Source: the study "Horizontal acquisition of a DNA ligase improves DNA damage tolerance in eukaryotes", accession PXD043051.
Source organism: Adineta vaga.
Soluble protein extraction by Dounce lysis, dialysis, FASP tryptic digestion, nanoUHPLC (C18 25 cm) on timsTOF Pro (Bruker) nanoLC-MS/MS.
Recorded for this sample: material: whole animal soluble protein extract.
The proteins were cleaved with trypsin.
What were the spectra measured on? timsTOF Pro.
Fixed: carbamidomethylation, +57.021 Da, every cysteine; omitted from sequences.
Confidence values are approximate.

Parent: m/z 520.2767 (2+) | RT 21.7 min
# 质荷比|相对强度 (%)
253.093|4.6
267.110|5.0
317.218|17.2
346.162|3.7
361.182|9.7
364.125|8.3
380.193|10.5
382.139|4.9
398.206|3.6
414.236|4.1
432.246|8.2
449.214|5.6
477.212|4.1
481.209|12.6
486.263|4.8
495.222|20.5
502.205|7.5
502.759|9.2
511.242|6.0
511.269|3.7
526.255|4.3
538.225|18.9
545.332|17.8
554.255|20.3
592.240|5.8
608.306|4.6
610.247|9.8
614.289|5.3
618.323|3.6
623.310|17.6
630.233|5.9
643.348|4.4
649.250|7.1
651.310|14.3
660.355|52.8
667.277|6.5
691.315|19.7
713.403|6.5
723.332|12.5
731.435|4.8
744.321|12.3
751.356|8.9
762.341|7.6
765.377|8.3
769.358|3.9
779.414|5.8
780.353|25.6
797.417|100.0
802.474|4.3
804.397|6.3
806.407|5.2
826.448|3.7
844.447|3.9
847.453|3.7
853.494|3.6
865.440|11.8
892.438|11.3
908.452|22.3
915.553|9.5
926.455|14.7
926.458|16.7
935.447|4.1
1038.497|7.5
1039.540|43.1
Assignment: LEHDIDGLK [very strong]
Mods: none
Precursor mass error: +4.1 ppm
Bond coverage: 7 of 8
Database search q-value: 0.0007
Neutral mass: 1038.539 Da
Order not shown by the fragments: L8-K9
Identified fragments:
* 253.093 = internal HD
* 267.110 = internal EH
* 317.218 = y3
* 364.125 = internal EHD-H2O
* 380.193 = b3
* 382.139 = internal EHD
* 414.236 = y4-H2O
* 432.246 = y4
* 477.212 = b4-H2O
* 495.222 = b4
* 511.269 = p-H2O²⁺
* 545.332 = y5
* 608.306 = b5
* 660.355 = y6
* 723.332 = b6
* 762.341 = b7-H2O
* 779.414 = y7-H2O
* 780.353 = b7
* 797.417 = y7
* 908.452 = y8-H2O
* 926.458 = y8
* 1039.540 = p